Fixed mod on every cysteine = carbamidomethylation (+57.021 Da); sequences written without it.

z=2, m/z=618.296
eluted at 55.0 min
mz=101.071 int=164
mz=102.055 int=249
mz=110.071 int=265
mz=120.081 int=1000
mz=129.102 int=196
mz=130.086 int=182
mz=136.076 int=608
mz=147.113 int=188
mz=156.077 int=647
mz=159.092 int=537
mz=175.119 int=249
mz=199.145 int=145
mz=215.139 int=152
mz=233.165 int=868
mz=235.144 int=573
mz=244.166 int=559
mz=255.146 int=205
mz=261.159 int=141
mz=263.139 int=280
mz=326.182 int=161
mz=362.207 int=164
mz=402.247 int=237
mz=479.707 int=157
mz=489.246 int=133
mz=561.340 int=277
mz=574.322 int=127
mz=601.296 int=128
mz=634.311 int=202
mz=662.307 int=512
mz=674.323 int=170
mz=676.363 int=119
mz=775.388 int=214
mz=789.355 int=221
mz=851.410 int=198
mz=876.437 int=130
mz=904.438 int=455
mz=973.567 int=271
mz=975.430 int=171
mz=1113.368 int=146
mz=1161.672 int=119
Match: LFWDNAYAVH
Conf.: confident
Other candidates: none found
PTMs: none
Molecular formula: C60H78N14O15
Calculated monoisotopic mass: 1234.5771 Da
Bond coverage: 7 of 9
Protein: Aspartate aminotransferase (Rv3722c, O69689)
Position in protein: 215-224
Observed mass: 1234.577 Da
Assignments:
ion	m/z
imm H	110.071
imm F	120.081
imm Y	136.076
y1	156.077
imm W	159.092
a2	233.165
y2	255.146
b2	261.159
y3	326.182
y8-NH3²⁺	479.707
y4	489.246
y6	674.323
y7	789.355
y8	975.430

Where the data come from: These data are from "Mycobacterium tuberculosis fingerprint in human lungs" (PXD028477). The study covers Homo sapiens and Mycobacterium tuberculosis H37Rv. The enzyme used for digestion was trypsin. MS instrument: Q Exactive HF-X.